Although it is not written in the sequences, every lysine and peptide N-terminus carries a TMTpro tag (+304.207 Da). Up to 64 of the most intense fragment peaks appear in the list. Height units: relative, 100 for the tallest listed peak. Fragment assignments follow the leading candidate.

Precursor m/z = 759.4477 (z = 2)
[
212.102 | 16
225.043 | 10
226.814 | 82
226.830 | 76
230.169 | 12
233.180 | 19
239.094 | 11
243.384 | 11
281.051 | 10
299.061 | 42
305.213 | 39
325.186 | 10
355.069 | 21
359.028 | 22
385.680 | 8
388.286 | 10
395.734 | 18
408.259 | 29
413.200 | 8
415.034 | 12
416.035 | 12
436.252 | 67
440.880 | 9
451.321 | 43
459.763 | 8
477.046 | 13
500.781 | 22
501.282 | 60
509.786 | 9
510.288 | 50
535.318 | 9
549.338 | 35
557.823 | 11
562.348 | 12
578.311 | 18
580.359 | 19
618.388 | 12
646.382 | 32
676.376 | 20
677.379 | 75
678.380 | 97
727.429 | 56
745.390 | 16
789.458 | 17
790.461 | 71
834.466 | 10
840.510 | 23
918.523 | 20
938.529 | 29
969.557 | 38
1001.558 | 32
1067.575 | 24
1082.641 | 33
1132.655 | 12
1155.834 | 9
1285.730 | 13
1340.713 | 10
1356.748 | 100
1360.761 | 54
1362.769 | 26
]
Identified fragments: 451.321 is y1 +K, 580.359 is y2 +E, 727.429 is y3 +F, 840.510 is y4 +I, 969.557 is y5 +E, 1082.641 is y6 +I, 436.252 is b1 +M, 549.338 is b2 +I, 678.380 is b3 +E, 938.529 is b5 +IF, 1067.575 is b6 +E, 562.348 is y2-H2O, 408.259 is a1, 305.213 is intact tag
Assignment: MIEIFEK, 65%; MIELFEK, 35%
The sequence fits with Ile and with Leu.

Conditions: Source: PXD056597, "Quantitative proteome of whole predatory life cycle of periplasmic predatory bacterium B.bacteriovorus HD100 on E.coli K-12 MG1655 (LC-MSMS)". The analysed material came from Bdellovibrio bacteriovorus HD100. Conditions of this sample: strain: HD100 and K-12 MG1655; material: cell pellet; genotype: wild type; medium: Ca/HEPES buffer. Protein digestion was performed with trypsin. The mass spectrometer was Orbitrap Fusion Lumos.